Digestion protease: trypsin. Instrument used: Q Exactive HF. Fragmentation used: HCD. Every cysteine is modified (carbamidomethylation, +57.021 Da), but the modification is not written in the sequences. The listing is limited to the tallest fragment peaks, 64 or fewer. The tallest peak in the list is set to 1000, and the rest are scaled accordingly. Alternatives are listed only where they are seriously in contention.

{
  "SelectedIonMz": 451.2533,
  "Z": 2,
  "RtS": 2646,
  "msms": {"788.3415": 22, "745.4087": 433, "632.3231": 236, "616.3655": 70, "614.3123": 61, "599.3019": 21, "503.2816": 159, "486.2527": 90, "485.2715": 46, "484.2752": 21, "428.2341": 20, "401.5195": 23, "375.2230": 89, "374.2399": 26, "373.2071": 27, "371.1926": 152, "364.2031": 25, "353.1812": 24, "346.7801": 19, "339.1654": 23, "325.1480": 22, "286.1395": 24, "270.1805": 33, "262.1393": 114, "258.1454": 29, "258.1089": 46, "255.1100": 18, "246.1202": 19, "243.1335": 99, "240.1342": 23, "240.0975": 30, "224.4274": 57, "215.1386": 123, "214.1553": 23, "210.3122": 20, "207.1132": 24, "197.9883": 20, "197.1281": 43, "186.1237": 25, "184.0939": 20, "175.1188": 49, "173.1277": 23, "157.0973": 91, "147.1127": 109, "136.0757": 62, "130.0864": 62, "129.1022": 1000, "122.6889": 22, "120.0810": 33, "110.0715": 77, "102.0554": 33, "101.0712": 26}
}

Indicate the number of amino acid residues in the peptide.
It contains 8 residues.

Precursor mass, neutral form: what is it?
900.492 Da [(m/z − 1.00728) × 2].

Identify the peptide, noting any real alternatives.
GVLEQIDK (99%)

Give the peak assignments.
[(101.0712, "immonium Q"), (102.0554, "immonium E"), (129.1022, "a2"), (130.0864, "y1-NH3"), (147.1127, "y1"), (157.0973, "b2"), (215.1386, "internal-LE-CO"), (240.0975, "internal-EQ-H2O"), (243.1335, "internal-LE"), (258.1089, "internal-EQ"), (262.1393, "y2"), (270.1805, "b3"), (353.1812, "internal-LEQ-H2O"), (364.2031, "y6-H2O++"), (371.1926, "internal-LEQ"), (373.2071, "y6++"), (375.2230, "y3"), (484.2752, "internal-LEQI"), (485.2715, "y4-H2O"), (486.2527, "y4-NH3"), (503.2816, "y4"), (614.3123, "y5-H2O"), (632.3231, "y5"), (745.4087, "y6")]

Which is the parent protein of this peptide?
Superoxide dismutase [Fe] 3, chloroplastic (FSD3, Q9FMX0, Arabidopsis thaliana), residues 145 to 152; number of other genes with the same peptide: 2.